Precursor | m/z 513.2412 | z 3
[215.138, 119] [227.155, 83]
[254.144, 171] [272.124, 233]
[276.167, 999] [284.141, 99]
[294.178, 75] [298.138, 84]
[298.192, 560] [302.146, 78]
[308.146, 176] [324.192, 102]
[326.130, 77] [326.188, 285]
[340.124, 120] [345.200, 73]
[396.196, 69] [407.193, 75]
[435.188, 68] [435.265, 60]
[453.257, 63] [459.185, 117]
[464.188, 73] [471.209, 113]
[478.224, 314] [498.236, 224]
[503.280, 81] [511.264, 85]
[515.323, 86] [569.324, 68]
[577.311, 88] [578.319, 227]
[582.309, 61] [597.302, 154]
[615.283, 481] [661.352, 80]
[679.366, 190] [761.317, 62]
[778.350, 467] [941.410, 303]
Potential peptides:
- [+26.0157]-LWGDVYYHSDTR	highly likely
Explained intensity: 66%
Precursor neutral mass: 1536.702 Da
Residues whose order the peaks leave open: L1-W2, G3-D4, S9-D10, T11-R12
Labelled peaks: 276.167 y2 | 478.224 y4 | 615.283 y5 | 308.146 y5++ | 778.350 y6 | 941.410 y7 | 471.209 y7++ | 326.188 b2 | 498.236 b4 | 597.302 b5 | 761.317 y6-NH3 | 298.192 a2 | 272.124 int(GDV) | 340.124 int(HSD) | 435.188 int(GDVY)

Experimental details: The biological material was derived from Arabidopsis thaliana. Sample conditions: extract: IgG bead affinity purification, in-gel tryptic digest. Digestion enzyme: trypsin. Spectrometer: maXis.